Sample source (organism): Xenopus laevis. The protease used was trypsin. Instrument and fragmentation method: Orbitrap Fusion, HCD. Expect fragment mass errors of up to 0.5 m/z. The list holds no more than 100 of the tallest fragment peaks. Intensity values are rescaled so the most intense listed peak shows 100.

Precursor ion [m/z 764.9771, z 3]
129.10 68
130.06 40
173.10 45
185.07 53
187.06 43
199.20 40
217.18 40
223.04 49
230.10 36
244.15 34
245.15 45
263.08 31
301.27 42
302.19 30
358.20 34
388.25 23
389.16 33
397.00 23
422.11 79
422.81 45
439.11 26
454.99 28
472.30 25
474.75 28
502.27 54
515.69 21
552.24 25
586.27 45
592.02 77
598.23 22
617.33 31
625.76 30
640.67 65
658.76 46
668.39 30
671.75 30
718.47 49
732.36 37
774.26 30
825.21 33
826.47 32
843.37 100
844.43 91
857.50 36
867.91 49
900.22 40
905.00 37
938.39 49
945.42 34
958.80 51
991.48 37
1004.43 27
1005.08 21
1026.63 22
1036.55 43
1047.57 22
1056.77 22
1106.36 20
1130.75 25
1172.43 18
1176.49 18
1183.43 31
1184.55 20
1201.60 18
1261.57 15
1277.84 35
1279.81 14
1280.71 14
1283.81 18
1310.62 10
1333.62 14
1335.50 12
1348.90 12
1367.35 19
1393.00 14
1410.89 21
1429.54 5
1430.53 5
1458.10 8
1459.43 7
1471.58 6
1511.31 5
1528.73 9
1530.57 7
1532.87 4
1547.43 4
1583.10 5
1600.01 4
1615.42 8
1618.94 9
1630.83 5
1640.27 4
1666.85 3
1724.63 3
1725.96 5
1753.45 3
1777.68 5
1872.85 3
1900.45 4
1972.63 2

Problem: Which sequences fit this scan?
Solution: [Acetyl]-AENDNWDADDFDPEDLNQK
How sure: 0.98
Lower-ranked matches: n/a

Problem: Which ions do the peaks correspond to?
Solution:
| m/z | ion |
|---|---|
| 129.10 | y1-H2O |
| 389.16 | y3 |
| 472.30 | b4 |
| 502.27 | y4 |
| 586.27 | b5 |
| 617.33 | y5 |
| 668.39 | y11²⁺ or b11²⁺ |
| 774.26 | b13²⁺ |
| 843.37 | y7 |
| 1335.50 | b11 or y11 |
| 1530.57 | b13-NH3 |
| 1547.43 | b13 |

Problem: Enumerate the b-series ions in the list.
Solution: b4, b5 and b13.

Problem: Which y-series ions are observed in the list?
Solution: y3, y4, y5 and y7.

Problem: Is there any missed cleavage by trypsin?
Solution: No site was missed.